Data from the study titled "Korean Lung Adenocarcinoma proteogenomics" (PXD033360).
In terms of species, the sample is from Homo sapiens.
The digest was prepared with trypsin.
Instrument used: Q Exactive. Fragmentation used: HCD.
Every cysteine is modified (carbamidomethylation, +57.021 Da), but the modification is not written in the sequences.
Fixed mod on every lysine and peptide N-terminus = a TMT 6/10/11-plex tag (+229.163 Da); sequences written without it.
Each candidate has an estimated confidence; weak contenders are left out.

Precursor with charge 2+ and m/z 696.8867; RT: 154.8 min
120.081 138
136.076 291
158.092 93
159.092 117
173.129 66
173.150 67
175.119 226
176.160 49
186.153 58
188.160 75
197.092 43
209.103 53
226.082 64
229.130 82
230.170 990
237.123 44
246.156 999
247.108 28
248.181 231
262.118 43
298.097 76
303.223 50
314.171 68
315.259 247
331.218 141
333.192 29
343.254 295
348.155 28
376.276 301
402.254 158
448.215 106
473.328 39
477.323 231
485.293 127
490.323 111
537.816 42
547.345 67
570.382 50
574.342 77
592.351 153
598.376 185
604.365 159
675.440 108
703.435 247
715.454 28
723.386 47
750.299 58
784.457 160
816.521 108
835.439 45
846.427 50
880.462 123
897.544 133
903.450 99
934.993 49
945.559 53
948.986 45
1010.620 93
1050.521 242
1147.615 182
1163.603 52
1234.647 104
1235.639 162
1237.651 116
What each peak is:
175.119 y1 +R
246.156 y2 +A
448.215 y4 +SD
846.427 y8
903.450 y9 +G
1050.521 y10 +F
343.254 b1 +I
490.323 b2 +F
547.345 b3 +G
604.365 b4 +G
703.435 b5 +V
816.521 b6 +L
945.559 b7 +E
1147.615 b9 +SD
158.092 y1-NH3
229.130 y2-NH3
315.259 a1
675.440 a5
262.118 int(FGG)
120.081 imm F
230.170 cleaved tag
First choice: IFGGVLESDAR, 99%
Modifications: only the fixed ones | Mass error: -1.7 ppm | Explained intensity: 53% | Source protein: HCLS1-associated protein X-1 (HAX1, O00165) | Neutral mass: 1391.759 Da | Order not shown by the fragments: S8-D9